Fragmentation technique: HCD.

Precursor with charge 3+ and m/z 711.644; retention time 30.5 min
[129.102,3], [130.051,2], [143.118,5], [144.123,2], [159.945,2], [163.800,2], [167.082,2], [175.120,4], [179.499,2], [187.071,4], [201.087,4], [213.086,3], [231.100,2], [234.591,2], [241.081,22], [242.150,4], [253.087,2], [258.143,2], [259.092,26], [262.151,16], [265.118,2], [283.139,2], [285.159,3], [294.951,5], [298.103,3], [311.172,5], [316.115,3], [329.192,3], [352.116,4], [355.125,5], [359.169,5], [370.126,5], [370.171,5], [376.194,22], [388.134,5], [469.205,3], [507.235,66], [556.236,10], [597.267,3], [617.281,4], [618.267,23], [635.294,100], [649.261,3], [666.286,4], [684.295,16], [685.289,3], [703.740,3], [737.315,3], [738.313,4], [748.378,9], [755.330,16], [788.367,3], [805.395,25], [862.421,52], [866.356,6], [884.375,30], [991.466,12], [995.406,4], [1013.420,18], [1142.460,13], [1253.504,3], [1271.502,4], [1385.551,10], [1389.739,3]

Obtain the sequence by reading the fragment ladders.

A neutral mass of 2131.910 Da follows from the precursor at m/z 711.644 with charge 3+.

y ladder as read from the C-terminus, with water plus a proton (19.018) as the base:
y1 175.120: +156.102 = R
y2 262.151: +87.031 = S
y3 376.194: +114.043 = N
y4 507.235: +131.041 = M
y5 635.294: +128.059 = Q
y6 748.378: +113.084 = L/I
y7 805.395: +57.017 = G
y8 862.421: +57.026 = G
y9 991.466: +129.045 = E
The last y ion falls 1141.45 short of MH+, which corresponds to a gap, not read here

b series from the N-terminal end, starting value H+ (1.007):
b(n) 370.171: +369.164 = a gap, not read here
b(n) 556.236: +186.065 = a gap, perhaps W, or A + D, or E + G
b(n) 684.295: +128.059 = Q
b(n) 755.330: +71.035 = A
b(n) 884.375: +129.045 = E
b(n) 1013.420: +129.045 = E
b(n) 1142.460: +129.040 = E
b(n) 1271.502: +129.042 = E
b(n) 1385.551: +114.049 = a gap consistent with N, or G + G

Result: (369.164 Da)(186.065 Da)QAEEEEGGLQMNSR, incomplete where a mass is shown. Leu and Ile weigh the same, so both are written L.

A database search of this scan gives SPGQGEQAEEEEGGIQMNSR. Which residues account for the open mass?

369.164 Da is SPGQ, whose residues add up to 369.165.
186.065 Da is GE, whose residues add up to 186.064.
Whole peptide: calculated 2131.908 Da, measured 2131.910.

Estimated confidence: confident
What each peak is:
  167.082 b2-H2O
  175.120 y1
  187.071 GE internal
  201.087 AE internal
  231.100 EE-CO internal
  241.081 EE-H2O internal
  242.150 IQ internal
  259.092 EE internal
  262.151 y2
  283.139 PGQ internal
  298.103 EEG-H2O internal
  316.115 EEG internal
  359.169 y3-NH3
  370.126 EEE-H2O internal
  370.171 b4
  376.194 y3
  388.134 EEE internal
  469.205 PGQGE internal
  507.235 y4
  556.236 b6
  597.267 PGQGEQ internal
  617.281 y5-H2O
  618.267 y5-NH3
  635.294 y5
  666.286 b7-H2O
  684.295 b7
  737.315 b8-H2O
  738.313 b8-NH3
  748.378 y6
  755.330 b8
  788.367 y7-NH3
  805.395 y7
  862.421 y8
  884.375 b9
  991.466 y9
  995.406 b10-H2O
  1013.420 b10
  1142.460 b11
  1253.504 b12-H2O
  1271.502 b12
  1385.551 b14